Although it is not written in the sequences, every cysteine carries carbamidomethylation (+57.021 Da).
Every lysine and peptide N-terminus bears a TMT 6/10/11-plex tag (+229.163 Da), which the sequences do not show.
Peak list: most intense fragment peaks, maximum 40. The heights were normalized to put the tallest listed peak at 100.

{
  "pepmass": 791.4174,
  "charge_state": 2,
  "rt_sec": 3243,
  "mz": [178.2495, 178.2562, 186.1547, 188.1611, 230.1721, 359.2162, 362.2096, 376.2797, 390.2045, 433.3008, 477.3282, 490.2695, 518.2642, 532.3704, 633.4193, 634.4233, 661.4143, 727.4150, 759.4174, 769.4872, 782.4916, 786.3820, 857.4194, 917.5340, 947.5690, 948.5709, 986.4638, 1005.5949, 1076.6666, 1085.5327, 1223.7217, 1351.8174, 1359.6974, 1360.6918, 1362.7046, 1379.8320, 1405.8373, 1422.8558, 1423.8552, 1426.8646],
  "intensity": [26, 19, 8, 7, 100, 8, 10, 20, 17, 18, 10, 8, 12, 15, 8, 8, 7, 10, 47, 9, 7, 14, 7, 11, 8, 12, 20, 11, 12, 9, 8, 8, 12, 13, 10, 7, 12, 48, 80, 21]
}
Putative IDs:
- CQM(+15.99)ANAEVGK (0.99)
PTMs: oxidation on M3
Formula: C59[13C]8H114N16[15N]2O21S2
Calculated mass: 1580.8056 Da
Intensity explained: 45%
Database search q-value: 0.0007
Protein match: Probable 6-oxopurine nucleoside phosphorylase (Dhaf_3766, B8FRM2)
Organism: Desulfitobacterium hafniense
Precursor neutral mass: 1580.820 Da
Order not shown by the fragments: A4-A6
Explained peaks:
* 230.1721 = whole tag
* 362.2096 = a1
* 376.2797 = y1
* 390.2045 = b1
* 433.3008 = y2
* 490.2695 = a2
* 518.2642 = b2
* 532.3704 = y3
* 661.4143 = y4
* 759.4174 = precursor-CH4SO++
* 786.3820 = b5-CH4SO
* 857.4194 = b6-CH4SO
* 917.5340 = y7
* 986.4638 = b7-CH4SO
* 1085.5327 = b8-CH4SO

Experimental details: This sample is of Desulfitobacterium hafniense DCB-2 origin. Conditions of this sample: strain: DCB-2; material: cells; extract: OFF-Gel peptide fraction; fraction: 07. Peptides were produced with trypsin as the protease. Instrument and fragmentation method: Orbitrap Fusion Lumos, HCD.